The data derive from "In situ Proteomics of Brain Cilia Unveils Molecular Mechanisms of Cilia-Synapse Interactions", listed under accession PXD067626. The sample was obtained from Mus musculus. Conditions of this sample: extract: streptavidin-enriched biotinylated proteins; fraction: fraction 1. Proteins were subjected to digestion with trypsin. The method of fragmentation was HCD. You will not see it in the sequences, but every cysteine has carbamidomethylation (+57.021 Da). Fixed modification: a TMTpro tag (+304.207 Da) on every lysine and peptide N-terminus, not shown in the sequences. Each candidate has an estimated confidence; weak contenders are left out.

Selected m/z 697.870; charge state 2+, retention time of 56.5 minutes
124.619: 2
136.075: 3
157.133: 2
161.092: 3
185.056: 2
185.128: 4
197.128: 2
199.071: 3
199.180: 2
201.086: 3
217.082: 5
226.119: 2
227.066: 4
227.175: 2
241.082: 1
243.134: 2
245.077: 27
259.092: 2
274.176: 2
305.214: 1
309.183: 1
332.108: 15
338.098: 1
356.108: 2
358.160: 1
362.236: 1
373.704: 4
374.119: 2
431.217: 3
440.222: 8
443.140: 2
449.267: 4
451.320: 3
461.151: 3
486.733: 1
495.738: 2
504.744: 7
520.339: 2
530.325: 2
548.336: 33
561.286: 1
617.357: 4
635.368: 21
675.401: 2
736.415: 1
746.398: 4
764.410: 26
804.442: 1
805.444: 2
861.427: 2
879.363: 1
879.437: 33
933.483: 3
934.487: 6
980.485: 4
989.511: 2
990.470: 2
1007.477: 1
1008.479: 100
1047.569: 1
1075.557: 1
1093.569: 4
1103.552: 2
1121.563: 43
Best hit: GSVSEDELIAA, probability 0.99
Calculated mass: 1393.7261 Da
Intensity explained: 84%
Bonds covered: 9 of 10
From protein: Reticulon-1 (Rtn1, Q8K0T0)
Protein's organism: Mus musculus
Ions assigned:
1008.479: b7
1121.563: b8
879.437: b6
548.336: b3
245.077: internal ED
764.410: b5
635.368: b4
332.108: internal SED
217.082: internal SE
1093.569: a8
617.357: b4-18
227.066: internal ED-18
449.267: b2
185.128: internal IA
746.398: b5-18
980.485: a7
199.071: internal SE-18
461.151: internal SEDE
161.092: y2
374.119: internal EDE
157.133: internal IA-28
520.339: a3
530.325: b3-18
356.108: internal EDE-18
243.134: internal EL
274.176: y3
199.180: internal LI-28
861.427: b6-18
227.175: internal LI
1103.552: b8-18
990.470: b7-18
358.160: internal DEL
736.415: a5
362.236: b1
305.214: cleaved tag